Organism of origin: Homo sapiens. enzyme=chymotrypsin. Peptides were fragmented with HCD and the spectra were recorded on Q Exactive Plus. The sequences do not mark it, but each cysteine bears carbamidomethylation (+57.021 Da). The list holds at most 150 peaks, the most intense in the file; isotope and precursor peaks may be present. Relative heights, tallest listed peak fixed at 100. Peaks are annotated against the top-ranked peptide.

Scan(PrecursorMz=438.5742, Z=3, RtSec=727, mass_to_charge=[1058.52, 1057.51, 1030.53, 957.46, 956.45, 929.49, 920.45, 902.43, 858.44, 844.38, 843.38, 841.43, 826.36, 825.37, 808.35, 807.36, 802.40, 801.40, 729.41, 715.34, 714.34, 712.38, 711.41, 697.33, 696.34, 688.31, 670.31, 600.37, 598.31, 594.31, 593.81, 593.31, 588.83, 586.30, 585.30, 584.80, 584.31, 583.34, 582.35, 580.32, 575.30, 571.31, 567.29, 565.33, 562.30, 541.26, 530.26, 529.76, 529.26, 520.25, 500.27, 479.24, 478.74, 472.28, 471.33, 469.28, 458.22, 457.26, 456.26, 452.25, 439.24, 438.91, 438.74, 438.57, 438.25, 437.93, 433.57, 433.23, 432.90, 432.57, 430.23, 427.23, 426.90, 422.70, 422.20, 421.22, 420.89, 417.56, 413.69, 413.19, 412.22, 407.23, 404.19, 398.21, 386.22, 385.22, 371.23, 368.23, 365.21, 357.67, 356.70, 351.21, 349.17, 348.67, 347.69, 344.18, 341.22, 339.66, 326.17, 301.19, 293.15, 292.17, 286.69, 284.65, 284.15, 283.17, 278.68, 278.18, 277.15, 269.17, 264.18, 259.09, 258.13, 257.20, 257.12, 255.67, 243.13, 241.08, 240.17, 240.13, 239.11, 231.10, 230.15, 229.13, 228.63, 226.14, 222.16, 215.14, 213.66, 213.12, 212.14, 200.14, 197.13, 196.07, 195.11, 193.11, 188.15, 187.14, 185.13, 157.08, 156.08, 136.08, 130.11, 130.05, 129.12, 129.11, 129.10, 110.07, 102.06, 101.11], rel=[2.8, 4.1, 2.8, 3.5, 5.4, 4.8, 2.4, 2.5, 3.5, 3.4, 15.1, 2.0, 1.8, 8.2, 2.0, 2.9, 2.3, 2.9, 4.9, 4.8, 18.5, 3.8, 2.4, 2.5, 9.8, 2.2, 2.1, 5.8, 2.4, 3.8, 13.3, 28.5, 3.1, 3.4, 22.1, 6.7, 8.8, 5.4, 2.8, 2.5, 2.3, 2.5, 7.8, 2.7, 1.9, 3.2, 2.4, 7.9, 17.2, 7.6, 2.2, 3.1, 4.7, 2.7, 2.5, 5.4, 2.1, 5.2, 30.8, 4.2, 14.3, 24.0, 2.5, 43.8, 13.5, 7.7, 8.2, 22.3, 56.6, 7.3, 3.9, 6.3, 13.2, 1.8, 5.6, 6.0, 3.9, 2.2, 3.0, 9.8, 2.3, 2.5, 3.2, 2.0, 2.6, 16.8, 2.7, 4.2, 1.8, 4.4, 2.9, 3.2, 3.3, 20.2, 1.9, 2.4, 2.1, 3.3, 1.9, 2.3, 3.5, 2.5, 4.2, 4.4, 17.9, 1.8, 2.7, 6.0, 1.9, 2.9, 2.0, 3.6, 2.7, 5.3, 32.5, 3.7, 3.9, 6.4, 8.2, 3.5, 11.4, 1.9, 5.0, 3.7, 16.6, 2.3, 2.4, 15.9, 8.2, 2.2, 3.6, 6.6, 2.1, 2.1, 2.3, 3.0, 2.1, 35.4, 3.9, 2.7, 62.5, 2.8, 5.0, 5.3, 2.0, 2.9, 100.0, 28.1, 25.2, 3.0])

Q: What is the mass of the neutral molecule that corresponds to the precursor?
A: It is 1312.701 Da, since (m/z − 1.00728) × 3 gives that value.

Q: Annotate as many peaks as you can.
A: 156.08 y(1); 257.12 y(2); 385.22 y(3); 193.11 y(3)(2+); 456.26 y(4); 228.63 y(4)(2+); 585.30 y(5); 293.15 y(5)(2+); 714.34 y(6); 357.67 y(6)(2+); 843.38 y(7); 422.20 y(7)(2+); 478.74 y(8)(2+); 1057.51 y(9); 529.26 y(9)(2+); 593.31 y(10)(2+); 257.20 b(2); 129.10 b(2)(2+); 471.33 b(4); 600.37 b(5); 729.41 b(6); 365.21 b(6)(2+); 929.49 b(8); 239.11 y(2)-18; 567.29 y(5)-18; 284.15 y(5)-18(2+); 696.34 y(6)-18; 348.67 y(6)-18(2+); 825.37 y(7)-18; 826.36 y(7)-17; 413.19 y(7)-18(2+); 520.25 y(9)-18(2+); 584.31 y(10)-18(2+); 584.80 y(10)-17(2+); 240.17 b(2)-17; 341.22 b(3)-17; 582.35 b(5)-18; 583.34 b(5)-17; 292.17 b(5)-17(2+); 711.41 b(6)-18; 712.38 b(6)-17; 356.70 b(6)-17(2+); 841.43 b(7)-17; 421.22 b(7)-17(2+); 571.31 b(10)-17(2+); 101.11 a(1); 432.57 parent-18(3+); 432.90 parent-17(3+); 438.57 parent(3+); 187.14 internal TL-28; 197.13 internal TL-18; 200.14 internal AK; 212.14 internal KT-18; 215.14 internal TL; 230.15 internal KT; 231.10 internal EE-28; 241.08 internal EE-18; 243.13 internal LE; 259.09 internal EE; 301.19 internal AKT; 326.17 internal TLE-18; 344.18 internal TLE; 430.23 internal EAKT; 472.28 internal KTLE; 102.06 immonium E; 110.07 immonium H; 157.08 y(1)+i; 188.15 internal TL-28+i; 229.13 y(4)(2+)+i; 258.13 y(2)+i; 284.65 y(5)-18(2+)+i; 349.17 y(6)-18(2+)+i; 386.22 y(3)+i; 413.69 y(7)-18(2+)+i; 422.70 y(7)(2+)+i; 433.23 parent-17(3+)+i; 433.57 parent-17(3+)+2i; 438.91 parent(3+)+i; 457.26 y(4)+i; 479.24 y(8)(2+)+i; 529.76 y(9)(2+)+i; 530.26 y(9)(2+)+2i; 593.81 y(10)(2+)+i; 594.31 y(10)(2+)+2i; 715.34 y(6)+i; 844.38 y(7)+i; 1058.52 y(9)+i

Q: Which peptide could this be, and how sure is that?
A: KKTLEEEAKTH - very strong

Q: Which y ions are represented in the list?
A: y1, y2, y3, y4, y5, y6, y7, y8, y9 and y10.

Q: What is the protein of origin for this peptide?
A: Myosin-9 (MYH9, P35579), residues 1173 to 1183.